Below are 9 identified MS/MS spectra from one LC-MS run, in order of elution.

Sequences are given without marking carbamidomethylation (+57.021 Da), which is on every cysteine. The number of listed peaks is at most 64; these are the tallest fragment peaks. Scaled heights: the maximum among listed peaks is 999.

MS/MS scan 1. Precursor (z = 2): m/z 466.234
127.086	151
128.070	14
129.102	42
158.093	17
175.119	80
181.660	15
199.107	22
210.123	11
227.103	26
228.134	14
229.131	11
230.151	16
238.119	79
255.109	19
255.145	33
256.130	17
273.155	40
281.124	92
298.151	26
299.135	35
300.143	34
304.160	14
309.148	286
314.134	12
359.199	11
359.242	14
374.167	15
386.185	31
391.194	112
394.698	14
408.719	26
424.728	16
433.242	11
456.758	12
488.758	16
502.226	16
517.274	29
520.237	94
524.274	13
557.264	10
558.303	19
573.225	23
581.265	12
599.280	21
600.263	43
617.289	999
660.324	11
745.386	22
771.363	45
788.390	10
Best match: DRADDLAR [fairly confident, 90%]
Modifications: none
Elemental formula: C36H62N14O15
Matched intensity: 7%
Cleavages seen: 4 of 7
Measured neutral mass: 930.453 Da
Annotation: y1-NH3 158.093 | y1 175.119 | y2-NH3 229.131 | b2-NH3 255.109 | y3 359.242 | y7²⁺ 408.719 | b5 573.225 | y6 660.324

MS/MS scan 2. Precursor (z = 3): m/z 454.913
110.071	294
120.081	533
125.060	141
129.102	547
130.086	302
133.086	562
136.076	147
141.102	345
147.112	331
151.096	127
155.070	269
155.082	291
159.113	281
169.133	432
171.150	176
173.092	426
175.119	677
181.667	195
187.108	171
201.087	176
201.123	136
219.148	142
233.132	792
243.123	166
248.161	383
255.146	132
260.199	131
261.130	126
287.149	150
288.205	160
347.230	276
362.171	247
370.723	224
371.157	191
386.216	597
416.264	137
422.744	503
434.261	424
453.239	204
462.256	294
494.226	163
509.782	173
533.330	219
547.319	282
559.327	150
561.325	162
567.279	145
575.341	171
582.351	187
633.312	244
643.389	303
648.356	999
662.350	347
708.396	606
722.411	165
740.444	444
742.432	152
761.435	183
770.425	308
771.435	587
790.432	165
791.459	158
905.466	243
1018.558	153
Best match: ASSVLDKDTSALR [fairly confident, 90%]
Modifications: none
Elemental formula: C56H99N17O22
Matched intensity: 13%
Cleavages seen: 7 of 12
Measured neutral mass: 1361.717 Da
Annotation: y1 175.119 | y2 288.205 | y8²⁺ 453.239 | y9²⁺ 509.782 | y5 547.319 | y6 662.350 | y7 790.432 | y8 905.466 | y9 1018.558
Probably mixed in: M[+15.9949]IDVSSIK/2 at m/z 454.74, with y1 147.112 | y2 260.199 | b2 261.130 | y3 347.230 | y4 434.261 | y5 533.330 | y6 648.356

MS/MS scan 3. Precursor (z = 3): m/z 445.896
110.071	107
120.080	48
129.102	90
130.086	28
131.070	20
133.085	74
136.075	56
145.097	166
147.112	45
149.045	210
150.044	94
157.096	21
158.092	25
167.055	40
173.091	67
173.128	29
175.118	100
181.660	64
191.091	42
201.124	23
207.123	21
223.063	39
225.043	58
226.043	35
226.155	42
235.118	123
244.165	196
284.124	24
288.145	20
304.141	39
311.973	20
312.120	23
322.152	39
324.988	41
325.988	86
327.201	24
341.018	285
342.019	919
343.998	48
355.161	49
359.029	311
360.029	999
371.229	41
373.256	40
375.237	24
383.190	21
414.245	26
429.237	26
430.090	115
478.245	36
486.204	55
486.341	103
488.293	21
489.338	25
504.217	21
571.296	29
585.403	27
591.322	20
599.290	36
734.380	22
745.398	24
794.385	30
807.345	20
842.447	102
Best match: TASPHPAADMLPK [fairly confident, 90%]
Modifications: none
Elemental formula: C58H94N16O18S
Matched intensity: 16%
Cleavages seen: 6 of 12
Measured neutral mass: 1334.666 Da
Annotation: imm H 110.071 | y1-H2O 129.102 | y1-NH3 130.086 | a2 145.097 | y1 147.112 | b2 173.091 | y2-H2O 226.155 | y2 244.165 | y4 488.293 | y7 745.398 | y8 842.447

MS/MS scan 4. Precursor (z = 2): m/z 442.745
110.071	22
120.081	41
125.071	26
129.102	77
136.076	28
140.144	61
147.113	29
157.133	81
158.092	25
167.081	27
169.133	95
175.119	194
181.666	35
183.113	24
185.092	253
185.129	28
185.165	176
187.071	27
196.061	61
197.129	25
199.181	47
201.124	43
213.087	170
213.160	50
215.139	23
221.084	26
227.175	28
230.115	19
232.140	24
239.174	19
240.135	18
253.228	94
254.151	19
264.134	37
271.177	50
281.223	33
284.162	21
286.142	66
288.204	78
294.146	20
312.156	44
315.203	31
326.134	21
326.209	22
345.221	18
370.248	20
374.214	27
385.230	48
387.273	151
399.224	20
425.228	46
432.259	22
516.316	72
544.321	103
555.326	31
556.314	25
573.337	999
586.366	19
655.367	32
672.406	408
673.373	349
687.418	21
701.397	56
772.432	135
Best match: DPVGEVLR [confident, 99%]
Modifications: none
Elemental formula: C38H65N11O13
Matched intensity: 62%
Cleavages seen: 7 of 7
Measured neutral mass: 883.475 Da
Annotation: y1-NH3 158.092 | int PV-CO 169.133 | y1 175.119 | a2 185.092 | int VL-CO 185.165 | int GE 187.071 | int PV 197.129 | b2 213.087 | int VL 213.160 | int PVG 254.151 | y2-NH3 271.177 | a3 284.162 | int VGE 286.142 | y2 288.204 | b3-H2O 294.146 | b3 312.156 | y3-NH3 370.248 | y7²⁺ 385.230 | y3 387.273 | int GEVL 399.224 | y4 516.316 | y5-H2O 555.326 | y5-NH3 556.314 | y5 573.337 | y6 672.406

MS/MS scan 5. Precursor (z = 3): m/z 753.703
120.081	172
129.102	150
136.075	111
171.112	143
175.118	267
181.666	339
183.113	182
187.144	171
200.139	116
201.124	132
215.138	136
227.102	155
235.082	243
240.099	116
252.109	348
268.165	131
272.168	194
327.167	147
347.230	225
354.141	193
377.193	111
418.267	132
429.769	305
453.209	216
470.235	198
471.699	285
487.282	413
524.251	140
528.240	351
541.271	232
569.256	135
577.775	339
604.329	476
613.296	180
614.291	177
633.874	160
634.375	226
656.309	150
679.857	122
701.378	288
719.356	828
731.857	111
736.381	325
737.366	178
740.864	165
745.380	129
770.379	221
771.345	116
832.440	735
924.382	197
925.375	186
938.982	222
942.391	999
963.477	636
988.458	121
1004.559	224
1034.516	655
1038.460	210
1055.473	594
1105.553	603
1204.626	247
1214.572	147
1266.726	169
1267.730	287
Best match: QQNVADNGDIVAAMIDGEATVK [confident, 99%]
Modifications: none
Elemental formula: C93H155N27O36S
Matched intensity: 52%
Cleavages seen: 13 of 21
Measured neutral mass: 2258.087 Da
Annotation: y1-H2O 129.102 | int VA 171.112 | y4-NH3²⁺ 201.124 | b2-NH3 240.099 | y3 347.230 | b3-NH3 354.141 | y4 418.267 | b4-NH3 453.209 | b4 470.235 | b5-NH3 524.251 | b5 541.271 | y6 604.329 | y7 719.356 | y15-H2O²⁺ 736.381 | y15²⁺ 745.380 | y8 832.440 | b9-H2O 924.382 | b9-NH3 925.375 | b9 942.391 | y9 963.477 | y10 1034.516 | b10-NH3 1038.460 | b10 1055.473 | y11 1105.553 | y12 1204.626

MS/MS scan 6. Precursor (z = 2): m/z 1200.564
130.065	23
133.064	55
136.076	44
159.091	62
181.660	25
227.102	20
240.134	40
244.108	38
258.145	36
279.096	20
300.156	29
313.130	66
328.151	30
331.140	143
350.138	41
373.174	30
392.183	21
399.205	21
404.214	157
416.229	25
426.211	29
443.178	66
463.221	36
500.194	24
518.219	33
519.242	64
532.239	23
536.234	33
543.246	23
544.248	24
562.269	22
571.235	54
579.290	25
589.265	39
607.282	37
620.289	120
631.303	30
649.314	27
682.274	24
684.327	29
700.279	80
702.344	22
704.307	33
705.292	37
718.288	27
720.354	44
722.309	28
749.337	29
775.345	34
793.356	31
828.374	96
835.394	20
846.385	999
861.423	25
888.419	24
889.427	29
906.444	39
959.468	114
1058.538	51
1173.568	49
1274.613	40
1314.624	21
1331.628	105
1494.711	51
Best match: WGSLYDALYGTDVIPETDGAEK [confident, 99%]
Modifications: none
Elemental formula: C108H158N24O38
Matched intensity: 78%
Cleavages seen: 16 of 21
Measured neutral mass: 2399.113 Da
Annotation: imm Y 136.076 | imm W 159.091 | int PE 227.102 | b2 244.108 | y2-H2O 258.145 | int YD 279.096 | int DAL 300.156 | b3-H2O 313.130 | int PET 328.151 | b3 331.140 | int YDA 350.138 | int GTDV 373.174 | int LYD 392.183 | y4 404.214 | b4-H2O 426.211 | int PETD 443.178 | int LYDA 463.221 | y5 519.242 | int PETDGA 571.235 | a5 579.290 | b5 607.282 | y6 620.289 | b6-H2O 704.307 | b6 722.309 | y7 749.337 | b7-H2O 775.345 | b7 793.356 | y8-H2O 828.374 | y8 846.385 | b8-H2O 888.419 | b8 906.444 | y9 959.468 | y10 1058.538 | y11 1173.568 | y12 1274.613 | y13 1331.628 | y14 1494.711

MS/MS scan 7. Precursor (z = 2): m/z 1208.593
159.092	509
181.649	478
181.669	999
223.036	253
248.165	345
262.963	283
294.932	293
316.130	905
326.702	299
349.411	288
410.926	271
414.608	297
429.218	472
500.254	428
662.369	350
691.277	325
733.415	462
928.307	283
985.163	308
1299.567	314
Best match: WELAVGDDPLSEEEIAALTETK [fairly confident, 90%]
Modifications: none
Elemental formula: C106H166N24O40
Matched intensity: 43%
Cleavages seen: 6 of 21
Measured neutral mass: 2415.171 Da
Annotation: imm W 159.092 | y2 248.165 | b2 316.130 | b3 429.218 | b4 500.254 | y6 662.369 | y7 733.415

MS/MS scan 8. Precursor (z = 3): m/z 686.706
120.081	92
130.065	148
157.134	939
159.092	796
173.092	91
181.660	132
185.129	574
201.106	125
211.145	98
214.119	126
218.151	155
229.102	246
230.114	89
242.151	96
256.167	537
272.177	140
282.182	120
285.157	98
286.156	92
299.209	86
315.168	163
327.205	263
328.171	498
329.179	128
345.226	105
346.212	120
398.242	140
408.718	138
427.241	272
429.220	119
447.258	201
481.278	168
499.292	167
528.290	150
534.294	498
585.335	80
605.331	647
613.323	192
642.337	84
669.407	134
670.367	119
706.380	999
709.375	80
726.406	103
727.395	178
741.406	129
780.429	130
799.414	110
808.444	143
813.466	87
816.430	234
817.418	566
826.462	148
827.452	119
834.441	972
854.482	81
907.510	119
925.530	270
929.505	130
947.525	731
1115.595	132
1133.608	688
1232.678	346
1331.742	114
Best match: ALAAATPMVVWLQTASTQAK [confident, 99%]
Modifications: none
Elemental formula: C92H152N24O27S
Matched intensity: 87%
Cleavages seen: 16 of 19
Measured neutral mass: 2057.096 Da
Annotation: a2 157.134 | imm W 159.092 | int AT 173.092 | b2 185.129 | int PM-CO 201.106 | int AAA 214.119 | y2 218.151 | int PM 229.102 | int QT 230.114 | int LQ 242.151 | b3 256.167 | int VW 286.156 | a4 299.209 | int AAAT 315.168 | b4 327.205 | int PMV 328.171 | y3-NH3 329.179 | y3 346.212 | b5 398.242 | y8-H2O²⁺ 408.718 | int PMVV 427.241 | int TPMV 429.220 | y4 447.258 | b6-H2O 481.278 | b6 499.292 | y5 534.294 | y6 605.331 | int PMVVW 613.323 | y7 706.380 | b8-H2O 709.375 | int PMVVWL 726.406 | b8 727.395 | y14²⁺ 780.429 | b9-H2O 808.444 | y8-H2O 816.430 | y8-NH3 817.418 | b9 826.462 | y8 834.441 | b10-H2O 907.510 | b10 925.530 | y9-H2O 929.505 | y9 947.525 | y10-H2O 1115.595 | y10 1133.608 | y11 1232.678 | y12 1331.742

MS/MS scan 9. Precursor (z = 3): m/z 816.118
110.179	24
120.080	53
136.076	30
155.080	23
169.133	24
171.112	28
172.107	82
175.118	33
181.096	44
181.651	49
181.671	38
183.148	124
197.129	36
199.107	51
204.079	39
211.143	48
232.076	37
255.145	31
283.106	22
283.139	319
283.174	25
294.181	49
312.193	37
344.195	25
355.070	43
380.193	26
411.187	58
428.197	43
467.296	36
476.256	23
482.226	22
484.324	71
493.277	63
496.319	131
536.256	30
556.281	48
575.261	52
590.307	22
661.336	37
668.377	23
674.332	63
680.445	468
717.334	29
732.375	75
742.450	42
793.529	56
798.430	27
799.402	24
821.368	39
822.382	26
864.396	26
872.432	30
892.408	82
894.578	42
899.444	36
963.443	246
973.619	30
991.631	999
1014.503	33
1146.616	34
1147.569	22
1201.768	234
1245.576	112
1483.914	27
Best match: CAPVFVM[+15.9949]AAPGQPLPTLPVPVLR [confident, 99%]
Modifications: oxidation on M7
Elemental formula: C113H184N28O28S2
Matched intensity: 81%
Cleavages seen: 14 of 22
Measured neutral mass: 2445.332 Da
Annotation: imm F 120.080 | int PG 155.080 | int PV-CO 169.133 | int PT-CO 171.112 | y1 175.118 | int PT-H2O 181.096 | int PL-CO 183.148 | int PV 197.129 | int PT 199.107 | a2 204.079 | int PL 211.143 | b2 232.076 | int PGQ 283.139 | int PVP 294.181 | int LPT 312.193 | int PVF 344.195 | int PGQP 380.193 | b4 428.197 | y4-NH3 467.296 | y4 484.324 | int PGQPL 493.277 | y9²⁺ 496.319 | b5 575.261 | int PVFVM[+15.9949]A 661.336 | b6 674.332 | y6 680.445 | y14²⁺ 742.450 | y7 793.529 | b7 821.368 | b8 892.408 | y8 894.578 | b9-CH4SO 899.444 | b9 963.443 | y9-H2O 973.619 | y9 991.631 | y11 1201.768 | b12 1245.576

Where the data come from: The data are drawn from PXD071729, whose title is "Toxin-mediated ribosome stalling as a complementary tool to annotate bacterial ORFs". This sample is of Mycobacterium tuberculosis H37Rv origin. Protein digestion was performed with trypsin. Instrument for these spectra: Orbitrap Eclipse.